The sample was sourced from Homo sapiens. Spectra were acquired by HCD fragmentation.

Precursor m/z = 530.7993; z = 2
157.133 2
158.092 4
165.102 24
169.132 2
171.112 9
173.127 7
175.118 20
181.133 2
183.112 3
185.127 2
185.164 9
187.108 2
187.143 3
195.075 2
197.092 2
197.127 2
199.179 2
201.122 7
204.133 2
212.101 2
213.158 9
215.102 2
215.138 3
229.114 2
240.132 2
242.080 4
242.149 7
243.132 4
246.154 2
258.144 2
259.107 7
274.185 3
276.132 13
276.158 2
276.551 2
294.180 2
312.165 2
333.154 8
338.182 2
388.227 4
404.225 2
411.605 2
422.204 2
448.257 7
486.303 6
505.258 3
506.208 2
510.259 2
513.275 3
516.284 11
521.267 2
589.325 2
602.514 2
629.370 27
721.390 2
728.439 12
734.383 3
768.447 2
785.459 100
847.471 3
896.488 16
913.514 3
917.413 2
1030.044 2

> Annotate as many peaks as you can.
- y1-NH3, 158.092
- y1, 175.118
- VL-CO internal, 185.164
- VL internal, 213.158
- LQ internal, 242.149
- b2-NH3, 259.107
- y2, 274.185
- b2, 276.132
- b3, 333.154
- y3, 388.227
- y4, 516.284
- y5, 629.370
- y6, 728.439
- y7, 785.459
- y8-NH3, 896.488
- y8, 913.514

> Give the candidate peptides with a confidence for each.
FQGVLQNVR
Match confidence: firm, 99%
Not ruled out: none found